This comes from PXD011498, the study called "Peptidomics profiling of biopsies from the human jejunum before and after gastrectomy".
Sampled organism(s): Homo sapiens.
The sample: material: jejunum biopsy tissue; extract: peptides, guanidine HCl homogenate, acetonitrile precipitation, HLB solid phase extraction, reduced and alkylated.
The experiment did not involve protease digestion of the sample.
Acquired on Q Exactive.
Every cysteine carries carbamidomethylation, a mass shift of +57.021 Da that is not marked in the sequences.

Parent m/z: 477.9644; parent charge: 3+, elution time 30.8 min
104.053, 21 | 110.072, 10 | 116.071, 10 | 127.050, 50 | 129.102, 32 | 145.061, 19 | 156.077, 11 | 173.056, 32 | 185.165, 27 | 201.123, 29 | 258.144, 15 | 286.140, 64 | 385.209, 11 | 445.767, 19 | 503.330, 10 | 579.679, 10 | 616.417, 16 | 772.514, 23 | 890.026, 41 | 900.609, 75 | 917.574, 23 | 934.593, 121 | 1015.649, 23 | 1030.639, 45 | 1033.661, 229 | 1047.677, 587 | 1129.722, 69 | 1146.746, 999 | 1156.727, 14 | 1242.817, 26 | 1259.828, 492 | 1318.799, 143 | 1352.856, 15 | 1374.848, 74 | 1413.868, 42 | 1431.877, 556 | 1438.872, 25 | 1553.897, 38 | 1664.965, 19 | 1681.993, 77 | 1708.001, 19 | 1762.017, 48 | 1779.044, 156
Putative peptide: GDIVFKRISKRI (0.99)
Modified residues: none; Monoisotopic mass: 1430.8722 Da; Matched intensity: 70%; Source protein: Fatty acid-binding protein, liver (FABP1, P07148); Residues: 116-127; Taxon: Homo sapiens; Residues the ladder does not order: S9-I12
Identified fragments:
y_9	1146.746
y_8	1047.677
p	1431.877
y_10	1259.828
y_7	900.609
y_11	1374.848
y_9-NH3	1129.722
b_3	286.140
b_2	173.056
int(IS)	201.123
y_6	772.514
a_2	145.061
y_5	616.417
a_3	258.144
b_4	385.209
y_4	503.330
Looks chimeric with: MPKDIQLARRIRGERA, charge 4, m/z 478.28; its peaks: y_12 1438.872, y_13 1553.897, y_14 1681.993, y_15 1779.044